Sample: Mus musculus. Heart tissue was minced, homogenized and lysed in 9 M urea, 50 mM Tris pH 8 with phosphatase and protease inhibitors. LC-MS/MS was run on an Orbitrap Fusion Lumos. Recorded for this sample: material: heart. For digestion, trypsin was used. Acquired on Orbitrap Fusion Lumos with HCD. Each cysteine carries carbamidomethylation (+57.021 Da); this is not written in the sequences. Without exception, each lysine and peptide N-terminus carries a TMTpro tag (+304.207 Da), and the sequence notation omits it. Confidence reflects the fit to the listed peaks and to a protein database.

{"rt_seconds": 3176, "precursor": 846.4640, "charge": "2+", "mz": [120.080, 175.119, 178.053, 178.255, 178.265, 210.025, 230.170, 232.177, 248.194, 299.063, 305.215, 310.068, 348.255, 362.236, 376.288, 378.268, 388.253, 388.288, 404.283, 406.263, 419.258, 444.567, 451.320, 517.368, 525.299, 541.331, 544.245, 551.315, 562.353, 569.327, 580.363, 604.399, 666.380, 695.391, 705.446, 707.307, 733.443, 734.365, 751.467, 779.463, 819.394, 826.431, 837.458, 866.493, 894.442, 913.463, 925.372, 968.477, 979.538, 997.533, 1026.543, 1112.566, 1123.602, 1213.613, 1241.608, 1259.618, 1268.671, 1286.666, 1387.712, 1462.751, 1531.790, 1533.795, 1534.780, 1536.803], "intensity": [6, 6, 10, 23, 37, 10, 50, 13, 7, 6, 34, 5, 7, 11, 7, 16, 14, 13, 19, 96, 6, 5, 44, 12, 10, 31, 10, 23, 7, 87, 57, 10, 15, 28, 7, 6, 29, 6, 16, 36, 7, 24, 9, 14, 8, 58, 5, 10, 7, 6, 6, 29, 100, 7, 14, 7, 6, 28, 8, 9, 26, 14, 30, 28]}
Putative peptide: TYPISMDEK, probability 0.99
Monoisotopic mass: 1690.9097 Da
Matched intensity: 61%
Backbone bonds with an ion: 8 of 8
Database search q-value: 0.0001
Protein: Apolipoprotein C-II (Apoc2, Q05020)
Residues: 59-67
Protein's organism: Mus musculus
Measured neutral mass: 1690.913 Da
Order taken from the database: none
Assigned peaks: cleaved tag 305.215; a1+ 378.268; b1+ 406.263; y1+ 451.320; a2+ 541.331; PISMD internal 544.245; b2-H2O+ 551.315; y2-H2O+ 562.353; b2+ 569.327; y2+ 580.363; b3+ 666.380; y3+ 695.391; a4+ 751.467; b4+ 779.463; y4+ 826.431; precursor-H2O++ 837.458; b5+ 866.493; y5+ 913.463; b6+ 997.533; y6+ 1026.543; b7+ 1112.566; y7+ 1123.602; a8+ 1213.613; b8+ 1241.608; y8+ 1286.666